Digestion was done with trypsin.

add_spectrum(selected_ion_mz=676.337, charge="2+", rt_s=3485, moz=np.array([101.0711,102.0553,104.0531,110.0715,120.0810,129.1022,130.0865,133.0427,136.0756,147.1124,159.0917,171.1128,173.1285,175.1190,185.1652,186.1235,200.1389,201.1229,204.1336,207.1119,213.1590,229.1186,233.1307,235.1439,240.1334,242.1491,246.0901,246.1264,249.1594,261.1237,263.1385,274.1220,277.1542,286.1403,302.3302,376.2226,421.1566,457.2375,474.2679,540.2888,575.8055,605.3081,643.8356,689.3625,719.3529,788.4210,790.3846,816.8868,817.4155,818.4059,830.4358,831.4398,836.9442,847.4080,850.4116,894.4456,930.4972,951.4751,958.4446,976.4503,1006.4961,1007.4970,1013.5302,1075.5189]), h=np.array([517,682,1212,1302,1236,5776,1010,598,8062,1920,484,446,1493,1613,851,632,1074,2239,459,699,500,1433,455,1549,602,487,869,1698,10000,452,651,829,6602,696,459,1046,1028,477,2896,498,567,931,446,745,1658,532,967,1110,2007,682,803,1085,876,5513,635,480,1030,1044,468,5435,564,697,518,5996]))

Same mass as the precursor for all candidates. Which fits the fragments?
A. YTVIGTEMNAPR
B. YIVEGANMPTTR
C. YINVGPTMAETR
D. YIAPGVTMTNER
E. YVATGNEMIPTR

Candidate B. Tally of matched b and y ions: 1 for A, 10 for B, 3 for C, 4 for D and 2 for E.

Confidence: high, 99%
Matched peaks: 102.0553 is immonium E, 104.0531 is immonium M, 136.0756 is immonium Y, 175.1190 is y1, 185.1652 is int IV-CO, 201.1229 is int VE-CO, 213.1590 is int IV, 229.1186 is int VE, 246.0901 is int NM, 249.1594 is a2, 277.1542 is b2, 286.1403 is int VEG, 376.2226 is b3, 457.2375 is y4-NH3, 474.2679 is y4, 605.3081 is y5, 719.3529 is y6, 790.3846 is y7, 847.4080 is y8, 976.4503 is y9, 1075.5189 is y10